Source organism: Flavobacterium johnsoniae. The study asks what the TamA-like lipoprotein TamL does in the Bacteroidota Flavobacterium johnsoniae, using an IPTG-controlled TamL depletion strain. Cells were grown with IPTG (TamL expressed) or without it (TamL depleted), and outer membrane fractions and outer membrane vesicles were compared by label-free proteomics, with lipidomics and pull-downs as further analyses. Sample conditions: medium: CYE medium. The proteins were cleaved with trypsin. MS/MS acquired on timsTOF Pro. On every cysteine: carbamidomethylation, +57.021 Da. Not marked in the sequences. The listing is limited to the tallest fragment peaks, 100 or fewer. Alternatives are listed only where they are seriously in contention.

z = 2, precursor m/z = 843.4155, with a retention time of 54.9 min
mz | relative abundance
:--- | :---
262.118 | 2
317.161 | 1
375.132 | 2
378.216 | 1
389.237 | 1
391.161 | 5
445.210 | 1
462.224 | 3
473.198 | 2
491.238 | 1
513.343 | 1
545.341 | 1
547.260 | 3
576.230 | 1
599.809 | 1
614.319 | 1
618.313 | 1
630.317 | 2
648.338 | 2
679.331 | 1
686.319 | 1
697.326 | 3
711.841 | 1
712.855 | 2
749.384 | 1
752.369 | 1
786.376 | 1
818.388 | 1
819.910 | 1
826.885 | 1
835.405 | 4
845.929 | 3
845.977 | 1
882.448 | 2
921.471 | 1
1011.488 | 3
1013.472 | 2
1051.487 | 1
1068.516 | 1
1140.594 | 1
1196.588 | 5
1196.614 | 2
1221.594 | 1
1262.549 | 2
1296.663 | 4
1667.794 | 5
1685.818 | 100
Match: FNEVGKEAYQMLEK
Certainty: 0.99
Modifications: none | Mass error: +2.0 ppm | Intensity explained: 71% | Bond coverage: 8 of 13 | Protein's organism: Flavobacterium johnsoniae | Measured neutral mass: 1684.816 Da
Peaks accounted for:
  1685.818 p
  1196.588 y10
  391.161 b3
  1011.488 y8
  697.326 b12-NH3^2
  547.260 b5
  648.338 y5
  882.448 y7
  262.118 b2
  473.198 b4-NH3
  630.317 y5-H2O
  712.855 y12^2
  389.237 y3
  786.376 b7-H2O